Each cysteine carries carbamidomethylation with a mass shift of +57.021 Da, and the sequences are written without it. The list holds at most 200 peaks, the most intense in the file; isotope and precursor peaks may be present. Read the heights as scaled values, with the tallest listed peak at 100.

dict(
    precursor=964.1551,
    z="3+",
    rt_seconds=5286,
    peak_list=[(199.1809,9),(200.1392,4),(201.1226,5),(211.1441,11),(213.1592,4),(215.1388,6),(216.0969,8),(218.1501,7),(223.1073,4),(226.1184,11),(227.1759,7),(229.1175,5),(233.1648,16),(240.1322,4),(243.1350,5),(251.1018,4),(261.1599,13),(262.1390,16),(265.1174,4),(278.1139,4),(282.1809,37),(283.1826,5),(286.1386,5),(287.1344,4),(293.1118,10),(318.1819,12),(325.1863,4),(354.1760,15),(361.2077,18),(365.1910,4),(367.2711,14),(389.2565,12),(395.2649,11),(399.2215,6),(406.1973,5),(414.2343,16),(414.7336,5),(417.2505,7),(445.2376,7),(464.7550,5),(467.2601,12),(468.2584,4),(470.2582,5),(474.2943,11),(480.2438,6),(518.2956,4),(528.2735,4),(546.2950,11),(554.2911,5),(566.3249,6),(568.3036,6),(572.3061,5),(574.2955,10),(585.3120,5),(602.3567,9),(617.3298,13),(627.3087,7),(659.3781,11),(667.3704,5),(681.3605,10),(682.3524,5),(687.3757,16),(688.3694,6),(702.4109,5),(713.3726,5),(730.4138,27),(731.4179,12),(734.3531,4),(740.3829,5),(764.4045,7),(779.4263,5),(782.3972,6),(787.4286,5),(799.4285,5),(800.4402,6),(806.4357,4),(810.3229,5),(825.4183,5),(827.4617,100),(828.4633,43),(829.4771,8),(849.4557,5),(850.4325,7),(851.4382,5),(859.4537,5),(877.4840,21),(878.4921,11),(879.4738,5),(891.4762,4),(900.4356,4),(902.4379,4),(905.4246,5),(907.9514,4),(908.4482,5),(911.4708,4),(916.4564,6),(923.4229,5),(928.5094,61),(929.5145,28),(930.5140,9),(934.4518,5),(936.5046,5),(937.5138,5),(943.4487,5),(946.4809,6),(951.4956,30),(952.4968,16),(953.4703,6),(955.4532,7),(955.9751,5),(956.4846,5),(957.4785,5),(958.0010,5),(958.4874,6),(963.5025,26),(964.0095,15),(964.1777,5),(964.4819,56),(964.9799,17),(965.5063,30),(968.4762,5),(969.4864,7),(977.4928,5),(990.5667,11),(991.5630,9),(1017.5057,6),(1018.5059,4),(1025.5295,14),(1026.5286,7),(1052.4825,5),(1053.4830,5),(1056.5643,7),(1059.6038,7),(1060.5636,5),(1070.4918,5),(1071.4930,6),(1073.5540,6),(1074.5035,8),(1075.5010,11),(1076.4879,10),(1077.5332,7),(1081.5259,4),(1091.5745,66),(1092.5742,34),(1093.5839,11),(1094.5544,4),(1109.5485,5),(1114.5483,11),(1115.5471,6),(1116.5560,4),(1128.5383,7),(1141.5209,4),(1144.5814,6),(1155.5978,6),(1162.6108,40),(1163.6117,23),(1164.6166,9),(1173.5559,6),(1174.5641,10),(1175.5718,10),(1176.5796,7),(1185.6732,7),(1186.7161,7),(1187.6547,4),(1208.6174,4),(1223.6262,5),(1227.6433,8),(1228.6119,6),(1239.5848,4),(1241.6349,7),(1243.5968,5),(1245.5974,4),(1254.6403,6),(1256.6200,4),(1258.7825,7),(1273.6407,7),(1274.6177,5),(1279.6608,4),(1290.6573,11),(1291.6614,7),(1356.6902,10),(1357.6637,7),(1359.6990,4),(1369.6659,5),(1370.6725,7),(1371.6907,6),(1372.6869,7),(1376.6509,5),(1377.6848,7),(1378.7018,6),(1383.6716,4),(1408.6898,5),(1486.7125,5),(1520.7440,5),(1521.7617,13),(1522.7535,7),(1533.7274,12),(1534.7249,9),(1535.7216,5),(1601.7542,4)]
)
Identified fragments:
262.1390	y_2 +DK
361.2077	y_3 +V
474.2943	y_4 +I
602.3567	y_5 +Q
827.4617	y_7 +PQ
414.2343	y_7++
928.5094	y_8 +T
464.7550	y_8++
1091.5745	y_9 +Y
1162.6108	y_10 +A
1290.6573	y_11 +Q
1521.7617	y_14 +GSS
261.1599	b_2 +LF
318.1819	b_3 +G
417.2505	b_4 +V
546.2950	b_5 +E
659.3781	b_6 +L
730.4138	b_7 +A
877.4840	b_8 +F
990.5667	b_9 +L
1073.5540	y_9-H2O
1273.6407	y_11-NH3
1359.6990	y_12-H2O
1228.6119	y_22-H2O++
233.1648	a_2
389.2565	a_4
518.2956	a_5
958.4874	precursor-NH3+++
201.1226	int(LS)
213.1592	int(IV)
215.1388	int(EL-CO)
216.0969	int(SQ)
223.1073	int(SY-CO)
226.1184	int(PQ)
229.1175	int(VE)
243.1350	int(EL)
251.1018	int(SY)
265.1174	int(YT)
286.1386	int(GVE)
287.1344	int(SQA)
293.1118	int(YE)
354.1760	int(PQQ)
399.2215	int(GVEL)
467.2601	int(PQQI)
681.3605	int(PQQIVD)
414.7336	y_7++ iso1
731.4179	b_7 iso1
828.4633	y_7 iso1
878.4921	b_8 iso1
929.5145	y_8 iso1
930.5140	y_8 iso2
991.5630	b_9 iso1
1092.5742	y_9 iso1
1093.5839	y_9 iso2
1163.6117	y_10 iso1
1164.6166	y_10 iso2
1291.6614	y_11 iso1
1522.7535	y_14 iso1
Best match: LFGVELAFLSYEGSSQAYTPQQIVDK (99%)
Mass error: -0.1 ppm; Residues whose order the peaks leave open: L1-F2, S10-E12, G13-S15, P20-Q21, D25-K26

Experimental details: The sample originates from Nasonia vitripennis. The sample was digested using trypsin. The mass spectrometer used for acquisition was Q Exactive HF.